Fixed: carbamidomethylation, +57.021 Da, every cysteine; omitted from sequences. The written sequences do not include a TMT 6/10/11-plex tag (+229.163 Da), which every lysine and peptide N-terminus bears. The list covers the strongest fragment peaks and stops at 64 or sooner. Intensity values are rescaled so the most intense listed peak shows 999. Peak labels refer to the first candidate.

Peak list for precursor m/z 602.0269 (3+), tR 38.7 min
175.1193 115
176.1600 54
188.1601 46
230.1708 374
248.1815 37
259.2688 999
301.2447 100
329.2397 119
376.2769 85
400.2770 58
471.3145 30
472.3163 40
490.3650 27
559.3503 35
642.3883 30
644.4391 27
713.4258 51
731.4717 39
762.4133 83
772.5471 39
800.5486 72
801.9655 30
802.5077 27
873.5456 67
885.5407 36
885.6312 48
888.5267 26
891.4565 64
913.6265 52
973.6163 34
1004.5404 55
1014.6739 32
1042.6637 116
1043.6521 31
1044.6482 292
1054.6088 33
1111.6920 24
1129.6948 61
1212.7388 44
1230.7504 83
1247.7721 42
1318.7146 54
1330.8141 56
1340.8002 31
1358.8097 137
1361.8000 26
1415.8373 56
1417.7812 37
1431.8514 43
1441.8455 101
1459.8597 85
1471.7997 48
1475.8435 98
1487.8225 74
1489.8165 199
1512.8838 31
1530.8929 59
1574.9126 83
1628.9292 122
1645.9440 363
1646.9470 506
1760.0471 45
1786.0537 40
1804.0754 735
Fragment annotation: 175.1193 = y1 | 230.1708 = intact tag | 301.2447 = a1 | 329.2397 = b1 | 762.4133 = y7 | 772.5471 = a3 | 800.5486 = b3 | 885.6312 = a4 | 891.4565 = y8 | 913.6265 = b4 | 1004.5404 = y9 | 1014.6739 = a5 | 1042.6637 = b5 | 1111.6920 = b6-H2O | 1129.6948 = b6 | 1212.7388 = b7-H2O | 1230.7504 = b7 | 1330.8141 = a8 | 1340.8002 = b8-H2O | 1358.8097 = b8 | 1361.8000 = y10 | 1441.8455 = b9-H2O | 1459.8597 = b9 | 1475.8435 = y11 | 1512.8838 = b10-H2O | 1530.8929 = b10 | 1804.0754 = p
Candidate peptides:
* VNKLESTQTAVR (99%)
Modifications: only the fixed ones | Monoisotopic mass: 1803.0620 Da | Matched intensity: 42% | Protein match: Cell wall-associated protease (wprA, P54423) | Order not shown by the fragments: none

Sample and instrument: The sample analysed here came from Bacillus subtilis PY79. Experimental condition: strain: PY79; material: mature spores; extract: high pH reversed-phase peptide fraction; fraction: 6. enzyme=trypsin. Measurements were performed with Orbitrap Fusion as the instrument.